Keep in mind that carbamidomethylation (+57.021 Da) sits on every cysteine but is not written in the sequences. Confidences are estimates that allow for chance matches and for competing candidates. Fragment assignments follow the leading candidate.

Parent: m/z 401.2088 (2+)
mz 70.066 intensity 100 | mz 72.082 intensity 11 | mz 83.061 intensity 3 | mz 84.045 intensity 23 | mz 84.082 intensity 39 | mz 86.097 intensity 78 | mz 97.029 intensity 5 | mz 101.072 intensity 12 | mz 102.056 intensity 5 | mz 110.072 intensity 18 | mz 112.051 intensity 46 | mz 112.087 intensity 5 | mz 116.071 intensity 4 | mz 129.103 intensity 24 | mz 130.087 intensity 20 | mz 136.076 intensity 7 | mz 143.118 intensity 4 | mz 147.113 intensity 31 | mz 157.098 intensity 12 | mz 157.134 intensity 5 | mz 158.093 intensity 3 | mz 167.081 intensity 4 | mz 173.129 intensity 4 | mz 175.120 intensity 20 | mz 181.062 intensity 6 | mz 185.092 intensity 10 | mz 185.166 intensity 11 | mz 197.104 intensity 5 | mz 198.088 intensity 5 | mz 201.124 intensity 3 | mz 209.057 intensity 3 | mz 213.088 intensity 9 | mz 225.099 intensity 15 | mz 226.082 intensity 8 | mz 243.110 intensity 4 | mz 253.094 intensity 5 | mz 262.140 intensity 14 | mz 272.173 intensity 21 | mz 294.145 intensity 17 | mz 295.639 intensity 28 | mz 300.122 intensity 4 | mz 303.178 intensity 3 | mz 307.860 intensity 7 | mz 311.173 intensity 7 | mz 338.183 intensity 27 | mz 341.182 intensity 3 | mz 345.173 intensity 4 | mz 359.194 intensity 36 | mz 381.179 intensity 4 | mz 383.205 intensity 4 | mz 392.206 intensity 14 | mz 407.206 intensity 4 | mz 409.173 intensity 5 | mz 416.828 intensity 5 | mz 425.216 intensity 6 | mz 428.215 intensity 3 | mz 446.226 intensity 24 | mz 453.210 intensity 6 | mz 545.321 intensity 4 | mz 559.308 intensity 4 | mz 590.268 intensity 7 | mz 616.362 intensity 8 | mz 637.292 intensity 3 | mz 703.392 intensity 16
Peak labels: 147.113 = y1; 262.140 = y2; 359.194 = y3; 446.226 = y4; 559.308 = y5; 243.110 = b2; 129.103 = y1-H2O; 130.087 = y1-NH3; 341.182 = y3-H2O; 428.215 = y4-H2O; 225.099 = b2-H2O; 226.082 = b2-NH3; 338.183 = b3-H2O; 425.216 = b4-H2O; 637.292 = b6-H2O; 101.072 = a1; 392.206 = precursor-H2O^2+; 157.098 = int SP-CO; 167.081 = int SP-H2O; 173.129 = int IS-CO; 185.092 = int SP; 201.124 = int IS; 213.088 = int PD; 300.122 = int SPD; 70.066 = imm. P; 84.045 = imm. Q-NH3; 84.082 = imm. K-NH3; 86.097 = imm. L/I
Best hit: QNISPDK
Confidence: 99%
PTMs: none | Precursor mass error: +0.3 ppm | Share of listed intensity explained: 62% | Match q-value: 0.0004 | Species: Homo sapiens | Measured neutral mass: 800.403 Da

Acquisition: Source organism: Homo sapiens. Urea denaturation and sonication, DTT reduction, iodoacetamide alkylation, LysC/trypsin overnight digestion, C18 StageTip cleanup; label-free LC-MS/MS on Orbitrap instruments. Experimental condition: time: 3 h; method: label-free. The protease used was trypsin. Frag. method: HCD.